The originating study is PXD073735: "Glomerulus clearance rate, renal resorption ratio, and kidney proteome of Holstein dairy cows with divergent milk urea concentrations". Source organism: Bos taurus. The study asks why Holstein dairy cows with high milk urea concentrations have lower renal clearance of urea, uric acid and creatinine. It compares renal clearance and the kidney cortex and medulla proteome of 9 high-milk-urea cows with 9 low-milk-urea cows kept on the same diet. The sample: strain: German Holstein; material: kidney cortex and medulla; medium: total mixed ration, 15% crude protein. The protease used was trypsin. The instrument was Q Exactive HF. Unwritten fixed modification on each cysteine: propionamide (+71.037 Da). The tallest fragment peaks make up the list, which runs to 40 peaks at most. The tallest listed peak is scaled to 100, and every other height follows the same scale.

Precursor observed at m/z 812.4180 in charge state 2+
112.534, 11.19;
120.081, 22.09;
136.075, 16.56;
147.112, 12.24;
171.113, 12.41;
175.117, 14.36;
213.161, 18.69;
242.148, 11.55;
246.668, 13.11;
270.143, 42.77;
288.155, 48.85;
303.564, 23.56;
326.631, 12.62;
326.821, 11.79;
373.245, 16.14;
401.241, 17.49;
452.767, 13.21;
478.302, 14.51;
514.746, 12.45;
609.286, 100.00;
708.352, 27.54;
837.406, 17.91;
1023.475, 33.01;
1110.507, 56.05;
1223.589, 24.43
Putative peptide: TSVLLSWEVPDSYK
Chance of being right: 0.99
Mods: none
Chemical formula: C75H114N16O24
Calculated monoisotopic mass: 1622.8192 Da
Explained intensity: 71%
Cleavages seen: 8 of 13
Organism: Bos taurus
Fragment matches:
136.08,imm(Y)
147.11,y1
213.16,internal VL
270.14,b3-H2O
288.16,b3
373.25,a4
401.24,b4
609.29,y5
708.35,y6
837.41,y7
1023.48,y8
1110.51,y9
1223.59,y10